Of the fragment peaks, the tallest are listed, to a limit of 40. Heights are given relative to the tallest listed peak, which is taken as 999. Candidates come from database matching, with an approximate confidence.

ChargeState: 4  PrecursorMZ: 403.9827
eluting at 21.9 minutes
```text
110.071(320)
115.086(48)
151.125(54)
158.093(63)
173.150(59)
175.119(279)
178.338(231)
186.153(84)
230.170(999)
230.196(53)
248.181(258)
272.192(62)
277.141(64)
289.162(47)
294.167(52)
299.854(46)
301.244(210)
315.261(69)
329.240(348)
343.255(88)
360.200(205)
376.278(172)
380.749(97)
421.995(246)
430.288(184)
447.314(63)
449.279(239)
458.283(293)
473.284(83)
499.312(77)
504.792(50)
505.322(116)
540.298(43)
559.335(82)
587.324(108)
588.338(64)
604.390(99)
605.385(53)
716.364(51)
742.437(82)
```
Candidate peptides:
- (+229.16)-VEEEHRVEK(+229.16): secure, 99%
Elemental formula: C64[13C]8H119N17[15N]2O22
Calculated mass: 1611.8986 Da
Precursor error: +1.9 ppm
Share of listed intensity explained: 59%
Backbone bonds with an ion: 8 of 8
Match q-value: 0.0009
From protein: Titin (TTN, Q8WZ42)
Position in protein: 11336-11344
Neutral mass: 1611.902 Da
What each peak is:
* 376.278 = y1
* 505.322 = y2
* 604.390 = y3
* 380.749 = y4²⁺
* 449.279 = y5²⁺
* 299.854 = y5³⁺
* 329.240 = b1
* 458.283 = b2
* 587.324 = b3
* 716.364 = b4
* 504.792 = y6-H2O²⁺
* 301.244 = a1
* 430.288 = a2
* 559.335 = a3
* 294.167 = internal-HR
* 110.071 = immonium H
* 230.170 = intact tag

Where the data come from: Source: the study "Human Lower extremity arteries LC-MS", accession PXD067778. The material is from Homo sapiens. Sample conditions: material: lower extremity artery. Proteins were cut into peptides with trypsin. Instrument: TripleTOF 5600; fragmentation: HCD.